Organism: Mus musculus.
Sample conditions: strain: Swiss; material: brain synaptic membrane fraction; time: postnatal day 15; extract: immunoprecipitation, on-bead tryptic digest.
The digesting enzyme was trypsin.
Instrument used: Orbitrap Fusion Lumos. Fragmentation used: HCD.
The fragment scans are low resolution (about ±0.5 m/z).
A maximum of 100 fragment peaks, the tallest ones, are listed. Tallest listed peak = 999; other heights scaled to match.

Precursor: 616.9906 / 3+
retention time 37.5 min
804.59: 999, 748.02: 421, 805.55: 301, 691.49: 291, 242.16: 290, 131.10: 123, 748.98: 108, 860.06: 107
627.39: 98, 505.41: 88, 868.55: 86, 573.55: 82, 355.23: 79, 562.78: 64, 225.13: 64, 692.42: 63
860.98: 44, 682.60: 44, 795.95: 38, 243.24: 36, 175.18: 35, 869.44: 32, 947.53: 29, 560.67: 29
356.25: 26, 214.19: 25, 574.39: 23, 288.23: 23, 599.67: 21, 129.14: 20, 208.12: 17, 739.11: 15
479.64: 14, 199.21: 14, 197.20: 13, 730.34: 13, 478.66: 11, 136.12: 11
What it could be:
1. LQLLQEDYNRTATQR (very high, 99%)
Modifications: none
Elemental formula: C78H129N25O27
Precursor mass error: +0.5 ppm
Intensity explained: 70%
Backbone bonds with an ion: 8 of 14
Source protein: Rho guanine nucleotide exchange factor 12 (Arhgef12, Q8R4H2)
Residues: 220-234
Neutral mass: 1847.950 Da
Peaks accounted for: immonium Y (136.12); y1 (175.18); a2 (214.19); b2-NH3 (225.13); b2 (242.16); b3 (355.23); b3 M+1 (356.25); y8^2 (505.41); y9^2 (562.78); y14-H2O^3 (573.55); y10^2 (627.39); y11^2 (691.49); y12^2 (748.02); y13^2 (804.59); y14^2 (868.55)